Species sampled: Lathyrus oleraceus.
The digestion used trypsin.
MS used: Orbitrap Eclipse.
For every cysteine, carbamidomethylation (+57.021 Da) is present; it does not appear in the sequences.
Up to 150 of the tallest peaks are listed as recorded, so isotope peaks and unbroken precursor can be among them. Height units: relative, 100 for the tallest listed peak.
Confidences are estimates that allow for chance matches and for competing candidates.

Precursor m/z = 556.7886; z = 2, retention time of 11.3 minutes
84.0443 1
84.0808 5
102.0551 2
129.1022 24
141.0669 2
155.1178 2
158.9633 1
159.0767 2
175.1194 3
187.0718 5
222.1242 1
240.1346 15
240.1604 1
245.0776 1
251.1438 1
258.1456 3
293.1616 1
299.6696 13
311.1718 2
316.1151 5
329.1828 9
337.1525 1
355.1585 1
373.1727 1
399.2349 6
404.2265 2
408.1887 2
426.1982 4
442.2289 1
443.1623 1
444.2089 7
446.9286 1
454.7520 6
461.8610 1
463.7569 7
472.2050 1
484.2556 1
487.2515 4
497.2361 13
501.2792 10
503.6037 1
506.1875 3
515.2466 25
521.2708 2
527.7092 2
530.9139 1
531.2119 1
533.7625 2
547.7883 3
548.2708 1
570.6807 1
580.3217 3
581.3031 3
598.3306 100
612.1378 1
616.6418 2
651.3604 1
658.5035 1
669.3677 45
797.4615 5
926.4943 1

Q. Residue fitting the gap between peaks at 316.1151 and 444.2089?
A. The difference is 128.0938, which corresponds to lysine (K), residue mass 128.0950.

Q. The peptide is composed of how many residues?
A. Peptide length = 11 residues.

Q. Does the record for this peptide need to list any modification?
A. No reportable modification.

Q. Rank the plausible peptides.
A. ADEKAPPGTAR (99%)

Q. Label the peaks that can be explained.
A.
84.0443: imm. E-H2O
84.0808: imm. K-NH3
102.0551: imm. E
159.0767: a2
175.1194: y1
187.0718: b2
240.1346: int. EK-H2O
245.0776: int. DE
251.1438: y5(2+)
258.1456: int. EK
299.6696: y6(2+)
311.1718: int. EKA-H2O
316.1151: b3
329.1828: int. EKA
373.1727: int. DEK
399.2349: y8(2+)
404.2265: y4
426.1982: b4-H2O
444.2089: b4
454.7520: y9-H2O(2+)
463.7569: y9(2+)
484.2556: y5-NH3
487.2515: a5
497.2361: b5-H2O
501.2792: y5
515.2466: b5
521.2708: y10(2+)
547.7883: precursor-H2O(2+)
548.2708: precursor-NH3(2+)
580.3217: y6-H2O
581.3031: y6-NH3
598.3306: y6
651.3604: y7-H2O
669.3677: y7
797.4615: y8